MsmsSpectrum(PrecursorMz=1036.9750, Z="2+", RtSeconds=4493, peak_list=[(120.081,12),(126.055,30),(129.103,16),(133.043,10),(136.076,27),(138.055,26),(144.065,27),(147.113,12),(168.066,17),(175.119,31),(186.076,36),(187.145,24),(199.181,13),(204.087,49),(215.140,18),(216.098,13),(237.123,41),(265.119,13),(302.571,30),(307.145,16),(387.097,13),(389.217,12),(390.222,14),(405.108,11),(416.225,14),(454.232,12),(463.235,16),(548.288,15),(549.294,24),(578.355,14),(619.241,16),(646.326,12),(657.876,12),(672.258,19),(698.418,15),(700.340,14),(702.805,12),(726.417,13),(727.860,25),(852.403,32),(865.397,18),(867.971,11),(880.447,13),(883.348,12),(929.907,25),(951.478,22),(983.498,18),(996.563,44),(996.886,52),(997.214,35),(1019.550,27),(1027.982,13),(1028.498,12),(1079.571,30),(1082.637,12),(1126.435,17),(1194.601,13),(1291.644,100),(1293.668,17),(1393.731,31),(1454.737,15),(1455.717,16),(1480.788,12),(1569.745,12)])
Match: TLEC(cam)DYPDKVYC(cam)ISGPR (confidence 0.99)
Formula: C89H137N23O30S2; Calculated mass: 2071.9343 Da; Intensity explained: 36%; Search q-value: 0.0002; Neutral mass: 2071.935 Da
Labelled peaks: y11 at 1291.644; y7 at 852.403; y1 at 175.119; y9 at 1079.571; imm(Y) at 136.076; y15²⁺ at 929.907; y12²⁺ at 727.860; a2 at 187.145; y8 at 951.478; b2 at 215.140; y14²⁺ at 865.397; b5 at 619.241; y12 at 1454.737; y4 at 416.225; y10 at 1194.601; prec-H2O²⁺ at 1027.982; internal EC(cam)D-H2O at 387.097; y11²⁺ at 646.326; y13 at 1569.745; internal EC(cam)D at 405.108; imm(C(cam)) at 133.043

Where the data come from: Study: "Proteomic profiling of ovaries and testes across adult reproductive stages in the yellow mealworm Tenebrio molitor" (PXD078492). The sample was taken from Tenebrio molitor. Sample details: material: ovary; time: 1 days post-eclosion. The peptides come from proteins digested with trypsin. Instrument used: Q Exactive HF. Fragmentation used: HCD.